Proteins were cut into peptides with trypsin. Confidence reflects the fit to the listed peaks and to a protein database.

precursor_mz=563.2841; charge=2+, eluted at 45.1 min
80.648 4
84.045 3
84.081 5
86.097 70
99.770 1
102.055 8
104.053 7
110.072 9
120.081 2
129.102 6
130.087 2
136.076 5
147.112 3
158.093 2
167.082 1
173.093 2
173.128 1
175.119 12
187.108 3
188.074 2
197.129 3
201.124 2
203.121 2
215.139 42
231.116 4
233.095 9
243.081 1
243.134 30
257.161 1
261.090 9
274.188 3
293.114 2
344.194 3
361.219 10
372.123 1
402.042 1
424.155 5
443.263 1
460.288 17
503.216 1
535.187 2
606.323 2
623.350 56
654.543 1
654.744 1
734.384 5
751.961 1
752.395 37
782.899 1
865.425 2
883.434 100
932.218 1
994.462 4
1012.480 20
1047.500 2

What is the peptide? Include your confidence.
LEMEYVSVR - 99%

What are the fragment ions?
[(175.12, "y1"), (274.19, "y2"), (361.22, "y3"), (460.29, "y4"), (623.35, "y5"), (752.40, "y6"), (883.43, "y7"), (1012.48, "y8"), (243.13, "b2"), (503.22, "b4"), (158.09, "y1-NH3"), (257.16, "y2-NH3"), (344.19, "y3-NH3"), (443.26, "y4-NH3"), (606.32, "y5-NH3"), (734.38, "y6-H2O"), (865.43, "y7-H2O"), (994.46, "y8-H2O"), (215.14, "a2"), (187.11, "int VS"), (233.10, "int EM-CO"), (243.08, "int EM-H2O"), (261.09, "int EM"), (293.11, "int EY"), (424.16, "int MEY"), (84.05, "imm(E-H2O)"), (86.10, "imm(L/I)"), (102.06, "imm(E)"), (104.05, "imm(M)"), (136.08, "imm(Y)")]

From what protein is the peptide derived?
Putative copii-coated vesicle membrane protein P24 (G4VE02), residues 143 to 151.

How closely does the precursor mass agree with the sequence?
The deviation from the calculated m/z of 563.2841 is 0.0 ppm.